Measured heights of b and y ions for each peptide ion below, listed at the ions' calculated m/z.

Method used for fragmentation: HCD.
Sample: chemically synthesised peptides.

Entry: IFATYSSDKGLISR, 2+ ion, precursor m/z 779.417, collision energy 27
'175.1190': 24 = y1
'261.1598': 78 = b2
'332.1969': 31 = b3
'545.3406': 32 = y5
'563.2986': 31 = y10++
'596.3079': 24 = b5
'613.8224': 58 = y11++
'649.3409': 98 = y12++
'673.4355': 27 = y6
'722.8752': 76 = y13++
'875.4945': 25 = y8
'962.5266': 100 = y9
'1125.5898': 68 = y10
'1226.6376': 51 = y11
'1297.6747': 76 = y12

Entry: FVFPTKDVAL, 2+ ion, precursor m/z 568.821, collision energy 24
'132.1019': 18 = y1
'203.1390': 16 = y2
'247.1441': 82 = b2
'372.2185': 13 = y7++
'394.2125': 25 = b3
'445.7527': 95 = y8++
'467.7553': 3 = b8++
'503.2738': 6 = b9++
'545.3293': 2 = y5
'646.3770': 6 = y6
'743.4298': 100 = y7
'835.4349': 6 = b7
'890.4982': 87 = y8
'934.5033': 24 = b8
'989.5666': 2 = y9
'1005.5404': 25 = b9

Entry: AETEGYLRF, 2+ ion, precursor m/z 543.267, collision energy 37
'166.0863': 5 = y1
'201.0870': 42 = b2
'302.1347': 6 = b3
'322.1874': 13 = y2
'435.2714': 17 = y3
'598.3348': 14 = y4
'655.3562': 100 = y5
'784.3988': 39 = y6
'885.4465': 67 = y7
'1014.4891': 3 = y8

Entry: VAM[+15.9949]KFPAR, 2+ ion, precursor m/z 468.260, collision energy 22
'171.1128': 15 = b2
'175.1190': 13 = y1
'318.1482': 23 = b3
'343.2088': 37 = y3
'383.2074': 100 = y6++
'418.7260': 75 = y7++
'446.2432': 17 = b4
'490.2773': 55 = y4
'593.3116': 16 = b5
'618.3722': 42 = y5
'761.4014': 5 = b7
'765.4076': 14 = y6

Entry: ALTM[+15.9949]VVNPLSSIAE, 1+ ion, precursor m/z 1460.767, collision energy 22
'433.2115': 2 = b4
'506.2457': 1 = y5
'532.2800': 14 = b5
'631.3484': 25 = b6
'716.3825': 100 = y7
'745.3913': 59 = b7
'830.4254': 50 = y8
'842.4440': 7 = b8
'929.4938': 9 = y9
'955.5281': 55 = b9
'1028.5623': 4 = y10
'1042.5602': 52 = b10
'1129.5922': 23 = b11
'1175.5977': 3 = y11
'1242.6763': 47 = b12
'1276.6454': 5 = y12
'1313.7134': 43 = b13

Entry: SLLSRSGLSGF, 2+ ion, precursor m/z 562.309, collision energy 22
'166.0863': 26 = y1
'201.1234': 54 = b2
'223.1077': 32 = y2
'310.1397': 29 = y3
'314.2074': 15 = b3
'401.2395': 3 = b4
'407.7427': 2 = b8++
'423.2238': 4 = y4
'451.2587': 5 = b9++
'462.2509': 41 = y9++
'479.7694': 8 = b10++
'518.7929': 3 = y10++
'557.3406': 12 = b5
'567.2773': 8 = y6
'644.3726': 4 = b6
'701.3940': 8 = b7
'723.3784': 8 = y7
'810.4105': 60 = y8
'814.4781': 49 = b8
'901.5101': 38 = b9
'923.4945': 100 = y9
'958.5316': 25 = b10

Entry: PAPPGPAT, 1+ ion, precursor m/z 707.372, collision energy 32
'169.0972': 4 = b2
'266.1499': 2 = b3
'288.1554': 2 = y3
'345.1768': 2 = y4
'420.2242': 4 = b5
'442.2296': 12 = y5
'539.2824': 100 = y6
'610.3195': 2 = y7